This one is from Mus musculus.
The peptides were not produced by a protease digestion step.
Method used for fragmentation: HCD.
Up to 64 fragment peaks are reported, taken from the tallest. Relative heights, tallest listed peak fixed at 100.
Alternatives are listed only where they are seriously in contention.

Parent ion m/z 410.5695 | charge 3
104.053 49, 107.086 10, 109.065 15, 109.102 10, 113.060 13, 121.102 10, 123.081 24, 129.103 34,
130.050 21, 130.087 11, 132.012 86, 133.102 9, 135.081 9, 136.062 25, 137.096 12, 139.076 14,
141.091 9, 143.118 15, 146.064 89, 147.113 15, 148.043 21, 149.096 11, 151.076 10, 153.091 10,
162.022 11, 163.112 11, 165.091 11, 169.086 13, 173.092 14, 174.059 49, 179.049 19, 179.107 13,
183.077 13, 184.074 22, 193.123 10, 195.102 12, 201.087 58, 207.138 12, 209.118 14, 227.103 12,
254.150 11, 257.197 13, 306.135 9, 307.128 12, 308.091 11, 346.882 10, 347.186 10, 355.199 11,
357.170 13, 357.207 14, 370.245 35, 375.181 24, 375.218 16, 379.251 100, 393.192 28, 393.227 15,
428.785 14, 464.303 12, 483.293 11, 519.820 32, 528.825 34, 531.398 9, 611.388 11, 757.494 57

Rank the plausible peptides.
[Acetyl]-MEAVPEKKKK 0.99

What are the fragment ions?
147.113 -> y(1), 531.398 -> y(4), 757.494 -> y(6), 379.251 -> y(6)^2+, 428.785 -> y(7)^2+, 464.303 -> y(8)^2+, 528.825 -> y(9)^2+, 174.059 -> b(1), 129.103 -> y(1)-H2O, 130.087 -> y(1)-NH3, 257.197 -> y(2)-H2O, 370.245 -> y(6)-H2O^2+, 519.820 -> y(9)-H2O^2+, 146.064 -> a(1), 355.199 -> PEK internal, 483.293 -> PEKK internal, 611.388 -> PEKKK internal, 104.053 -> M immonium

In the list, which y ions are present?
y1, y4, y6, y7, y8 and y9.

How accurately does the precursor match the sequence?
Referenced to the computed m/z of 410.5689, the error is +1.4 ppm.